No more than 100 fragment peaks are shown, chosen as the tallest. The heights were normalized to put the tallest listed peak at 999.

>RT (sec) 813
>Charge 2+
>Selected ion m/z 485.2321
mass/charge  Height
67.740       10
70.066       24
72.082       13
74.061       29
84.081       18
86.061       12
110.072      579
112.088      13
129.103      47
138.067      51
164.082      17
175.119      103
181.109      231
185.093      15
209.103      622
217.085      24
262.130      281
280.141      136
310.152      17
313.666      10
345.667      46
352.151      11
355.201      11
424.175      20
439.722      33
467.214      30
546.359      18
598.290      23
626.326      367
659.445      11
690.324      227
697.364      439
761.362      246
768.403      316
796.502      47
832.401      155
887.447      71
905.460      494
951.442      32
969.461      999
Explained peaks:
y1	175.12
y6	690.32
y6 2+	345.67
y7	761.36
y8	832.40
b2	209.10
b3	280.14
y6-CH4SO	626.33
y6-CH4SO 2+	313.67
y7-CH4SO	697.36
y8-CH4SO	768.40
b3-H2O	262.13
a2	181.11
parent	969.46
imm(P)	70.07
imm(H)	110.07
imm(R-NH3)	112.09
Match: HAAPM(+15.99)AAER
Estimated probability: 0.99
Modified residues: oxidation on M5 | Precursor mass error: -0.2 ppm | Explained intensity: 82% | Bonds covered: 4 of 8 | Protein match: Nuclear receptor subfamily 2 group F member 6 (NR2F6, P10588) | Protein positions: 266-274

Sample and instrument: Species: Homo sapiens. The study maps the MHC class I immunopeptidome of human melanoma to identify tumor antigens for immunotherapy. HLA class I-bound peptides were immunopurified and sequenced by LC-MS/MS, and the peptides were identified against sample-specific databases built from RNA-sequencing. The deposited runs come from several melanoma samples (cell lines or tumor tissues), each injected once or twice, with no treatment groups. Conditions of this sample: extract: MHC class I immunoprecipitated peptides. These peptides were analyzed without prior protease digestion. Data were collected on orbitrap.